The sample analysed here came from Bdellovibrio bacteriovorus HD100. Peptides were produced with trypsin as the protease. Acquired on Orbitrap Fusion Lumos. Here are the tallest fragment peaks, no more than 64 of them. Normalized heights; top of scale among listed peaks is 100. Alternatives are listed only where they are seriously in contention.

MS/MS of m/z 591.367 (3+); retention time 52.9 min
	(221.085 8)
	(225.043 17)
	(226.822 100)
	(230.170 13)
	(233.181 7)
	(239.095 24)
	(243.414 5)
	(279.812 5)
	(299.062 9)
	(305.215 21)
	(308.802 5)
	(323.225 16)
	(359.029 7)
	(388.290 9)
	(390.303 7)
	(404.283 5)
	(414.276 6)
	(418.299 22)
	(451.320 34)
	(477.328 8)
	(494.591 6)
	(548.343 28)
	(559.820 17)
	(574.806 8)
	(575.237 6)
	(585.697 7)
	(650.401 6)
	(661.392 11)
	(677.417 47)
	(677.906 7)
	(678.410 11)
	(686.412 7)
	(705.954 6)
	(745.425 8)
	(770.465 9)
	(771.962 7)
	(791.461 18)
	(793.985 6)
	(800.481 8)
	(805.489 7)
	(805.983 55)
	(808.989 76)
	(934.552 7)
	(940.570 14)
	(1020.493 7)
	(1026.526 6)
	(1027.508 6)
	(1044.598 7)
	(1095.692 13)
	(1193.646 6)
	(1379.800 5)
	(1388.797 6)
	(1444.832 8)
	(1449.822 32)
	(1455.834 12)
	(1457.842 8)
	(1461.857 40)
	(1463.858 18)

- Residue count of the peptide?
  The peptide is 7 residues long.

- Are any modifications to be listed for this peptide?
  Reportable modification: yes; a TMTpro tag on the N-terminus, a TMTpro tag on K3 and a TMTpro tag on K7.

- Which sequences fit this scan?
  #1 [+304.2071]-LMK[+304.2071]NPEK[+304.2071]	85%

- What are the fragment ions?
  y3 at 677.417, y1 at 451.320, b4(2+) at 548.343, b1 at 418.299, cleaved tag at 305.215, y4 at 791.461, b4 at 1095.692, y6(2+)+i at 678.410, b6(2+) at 661.392, y6(2+) at 677.906, a1 at 390.303, p-NH3(3+) at 585.697

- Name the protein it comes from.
  Glucokinase (glk, Q6MNM4), residues 187 to 193.

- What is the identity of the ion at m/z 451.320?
  Ion y1 is the peak at m/z 451.320: the last residue (K), charge 1+.